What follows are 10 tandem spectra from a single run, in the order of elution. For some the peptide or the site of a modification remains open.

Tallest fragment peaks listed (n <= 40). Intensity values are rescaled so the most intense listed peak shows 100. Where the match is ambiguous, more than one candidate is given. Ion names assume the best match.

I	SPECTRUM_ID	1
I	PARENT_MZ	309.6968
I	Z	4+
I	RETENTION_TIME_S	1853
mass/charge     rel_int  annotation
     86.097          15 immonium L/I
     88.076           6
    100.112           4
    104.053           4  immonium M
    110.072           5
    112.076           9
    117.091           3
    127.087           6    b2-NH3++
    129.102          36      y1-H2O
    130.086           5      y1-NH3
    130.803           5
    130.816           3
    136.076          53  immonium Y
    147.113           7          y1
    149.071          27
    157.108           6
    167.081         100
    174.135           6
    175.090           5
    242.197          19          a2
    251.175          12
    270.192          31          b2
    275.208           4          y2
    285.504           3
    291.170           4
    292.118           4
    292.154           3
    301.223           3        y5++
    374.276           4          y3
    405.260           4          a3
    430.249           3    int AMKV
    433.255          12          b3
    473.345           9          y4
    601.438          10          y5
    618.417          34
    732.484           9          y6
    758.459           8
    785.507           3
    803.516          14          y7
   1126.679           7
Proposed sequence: RIYAMKVVKK
How sure: 99%
Not ruled out: nothing close

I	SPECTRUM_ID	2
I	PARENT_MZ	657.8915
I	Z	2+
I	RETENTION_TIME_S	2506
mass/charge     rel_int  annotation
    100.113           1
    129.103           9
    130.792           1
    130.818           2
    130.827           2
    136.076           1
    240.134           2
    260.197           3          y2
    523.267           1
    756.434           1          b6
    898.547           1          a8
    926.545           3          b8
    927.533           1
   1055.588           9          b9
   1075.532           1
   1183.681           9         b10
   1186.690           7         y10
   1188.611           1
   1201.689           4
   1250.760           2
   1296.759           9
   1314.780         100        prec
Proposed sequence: KLRETQGIEKL
How sure: 99%
Not ruled out: nothing close

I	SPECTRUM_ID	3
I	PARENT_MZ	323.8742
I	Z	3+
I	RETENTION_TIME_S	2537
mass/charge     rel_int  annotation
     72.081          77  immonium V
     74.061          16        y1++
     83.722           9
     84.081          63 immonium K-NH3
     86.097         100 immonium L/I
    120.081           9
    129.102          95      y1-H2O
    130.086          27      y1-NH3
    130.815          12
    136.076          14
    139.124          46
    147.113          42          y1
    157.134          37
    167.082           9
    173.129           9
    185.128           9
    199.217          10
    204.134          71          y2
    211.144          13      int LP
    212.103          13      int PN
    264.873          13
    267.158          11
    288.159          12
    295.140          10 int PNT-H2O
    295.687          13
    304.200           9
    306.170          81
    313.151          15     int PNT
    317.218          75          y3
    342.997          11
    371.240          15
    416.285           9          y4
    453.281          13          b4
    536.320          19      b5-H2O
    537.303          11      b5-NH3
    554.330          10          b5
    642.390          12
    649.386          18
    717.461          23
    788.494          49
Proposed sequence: KLPNTVLGK
How sure: 99%
Not ruled out: nothing close

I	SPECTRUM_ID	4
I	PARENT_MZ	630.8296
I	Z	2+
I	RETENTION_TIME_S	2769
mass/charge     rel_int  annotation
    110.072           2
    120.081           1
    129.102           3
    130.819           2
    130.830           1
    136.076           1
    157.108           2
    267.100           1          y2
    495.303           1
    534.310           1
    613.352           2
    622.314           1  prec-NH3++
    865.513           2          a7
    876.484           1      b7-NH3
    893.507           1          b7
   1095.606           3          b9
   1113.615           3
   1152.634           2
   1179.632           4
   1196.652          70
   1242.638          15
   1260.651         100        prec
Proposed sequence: RPRPSWITTM(ox)
How sure: 90%
Not ruled out: nothing close

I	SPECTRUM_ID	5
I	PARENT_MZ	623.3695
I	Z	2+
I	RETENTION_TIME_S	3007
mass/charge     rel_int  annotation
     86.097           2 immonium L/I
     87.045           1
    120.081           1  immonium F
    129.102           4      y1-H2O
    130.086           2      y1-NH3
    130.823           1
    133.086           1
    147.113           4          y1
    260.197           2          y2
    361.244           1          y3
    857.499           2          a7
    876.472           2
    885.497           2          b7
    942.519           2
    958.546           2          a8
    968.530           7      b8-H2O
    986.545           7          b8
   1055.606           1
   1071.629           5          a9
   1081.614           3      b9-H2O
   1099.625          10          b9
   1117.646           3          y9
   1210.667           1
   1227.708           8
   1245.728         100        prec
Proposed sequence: KLREPNFTLK
How sure: 90%
Not ruled out: nothing close

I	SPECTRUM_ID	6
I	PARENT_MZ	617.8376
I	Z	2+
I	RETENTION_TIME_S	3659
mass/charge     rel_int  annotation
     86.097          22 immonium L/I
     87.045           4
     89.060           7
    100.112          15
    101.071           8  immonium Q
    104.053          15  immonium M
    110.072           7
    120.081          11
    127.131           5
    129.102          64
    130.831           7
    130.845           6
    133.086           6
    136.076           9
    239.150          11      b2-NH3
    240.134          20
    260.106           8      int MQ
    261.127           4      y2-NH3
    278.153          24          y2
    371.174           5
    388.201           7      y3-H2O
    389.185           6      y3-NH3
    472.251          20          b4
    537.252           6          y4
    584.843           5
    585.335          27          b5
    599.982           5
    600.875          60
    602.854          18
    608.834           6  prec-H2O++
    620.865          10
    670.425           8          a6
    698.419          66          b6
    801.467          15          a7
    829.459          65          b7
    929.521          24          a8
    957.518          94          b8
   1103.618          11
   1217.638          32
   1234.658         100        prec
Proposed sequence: RVTDIIMQKM
How sure: 99%
Not ruled out: nothing close

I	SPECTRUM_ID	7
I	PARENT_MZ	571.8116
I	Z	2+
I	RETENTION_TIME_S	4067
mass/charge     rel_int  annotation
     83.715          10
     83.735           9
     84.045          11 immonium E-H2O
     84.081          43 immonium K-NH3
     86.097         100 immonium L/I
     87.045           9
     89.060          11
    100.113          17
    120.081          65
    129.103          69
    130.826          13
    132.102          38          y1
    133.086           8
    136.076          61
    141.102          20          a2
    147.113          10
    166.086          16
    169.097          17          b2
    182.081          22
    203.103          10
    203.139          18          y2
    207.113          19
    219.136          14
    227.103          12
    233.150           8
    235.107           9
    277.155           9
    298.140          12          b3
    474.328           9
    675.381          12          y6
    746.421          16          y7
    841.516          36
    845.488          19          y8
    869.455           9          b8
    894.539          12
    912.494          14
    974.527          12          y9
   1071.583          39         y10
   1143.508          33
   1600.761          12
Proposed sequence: APEVAKSWAAL
How sure: 99%
Not ruled out: nothing close

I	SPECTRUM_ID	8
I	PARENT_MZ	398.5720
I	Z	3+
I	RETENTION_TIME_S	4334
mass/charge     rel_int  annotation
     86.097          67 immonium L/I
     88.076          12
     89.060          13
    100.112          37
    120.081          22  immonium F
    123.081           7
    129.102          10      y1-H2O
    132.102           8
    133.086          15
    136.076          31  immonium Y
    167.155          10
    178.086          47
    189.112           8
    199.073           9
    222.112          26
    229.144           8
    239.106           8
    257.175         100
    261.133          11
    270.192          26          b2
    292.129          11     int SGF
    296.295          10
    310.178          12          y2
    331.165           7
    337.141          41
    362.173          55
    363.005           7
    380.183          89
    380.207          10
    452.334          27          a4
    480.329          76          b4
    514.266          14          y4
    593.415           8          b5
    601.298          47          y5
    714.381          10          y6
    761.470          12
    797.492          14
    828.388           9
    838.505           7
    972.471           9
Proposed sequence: RLPLISGFYK
How sure: 99%
Not ruled out: nothing close

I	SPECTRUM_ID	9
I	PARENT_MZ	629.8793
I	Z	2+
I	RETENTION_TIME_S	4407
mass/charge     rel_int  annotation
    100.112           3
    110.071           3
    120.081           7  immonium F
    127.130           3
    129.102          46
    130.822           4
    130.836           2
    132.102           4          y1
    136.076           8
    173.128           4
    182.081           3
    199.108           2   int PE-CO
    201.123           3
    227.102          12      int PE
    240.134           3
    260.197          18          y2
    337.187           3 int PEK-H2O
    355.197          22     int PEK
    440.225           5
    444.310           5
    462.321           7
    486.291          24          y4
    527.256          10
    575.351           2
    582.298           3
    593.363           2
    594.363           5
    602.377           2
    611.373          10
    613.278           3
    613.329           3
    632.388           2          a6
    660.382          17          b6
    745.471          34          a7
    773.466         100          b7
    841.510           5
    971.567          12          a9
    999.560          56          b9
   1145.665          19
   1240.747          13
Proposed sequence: RVLGSFLPEKL
How sure: 90%
Not ruled out: nothing close

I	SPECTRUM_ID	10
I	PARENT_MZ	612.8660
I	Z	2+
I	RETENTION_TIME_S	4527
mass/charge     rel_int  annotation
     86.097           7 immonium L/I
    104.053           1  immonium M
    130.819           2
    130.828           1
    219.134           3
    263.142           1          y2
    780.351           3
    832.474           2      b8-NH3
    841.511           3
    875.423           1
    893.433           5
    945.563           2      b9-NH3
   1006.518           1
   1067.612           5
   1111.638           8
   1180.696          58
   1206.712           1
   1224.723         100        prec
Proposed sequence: TPRRPAGLLML
How sure: 60%
Not ruled out: none of these (40%)

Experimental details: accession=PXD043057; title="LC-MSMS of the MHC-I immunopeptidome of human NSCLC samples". The biological source of the sample is Homo sapiens. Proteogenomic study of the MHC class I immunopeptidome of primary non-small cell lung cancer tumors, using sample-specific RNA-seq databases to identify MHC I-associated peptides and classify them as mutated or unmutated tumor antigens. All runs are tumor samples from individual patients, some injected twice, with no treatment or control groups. Recorded for this sample: material: lung tumor tissue; clinical group: non-small cell lung carcinoma; extract: MHC class I immunoprecipitation (W6/32), eluted peptides. No digest: the peptides were measured without adding a protease. Acquisition was done on orbitrap.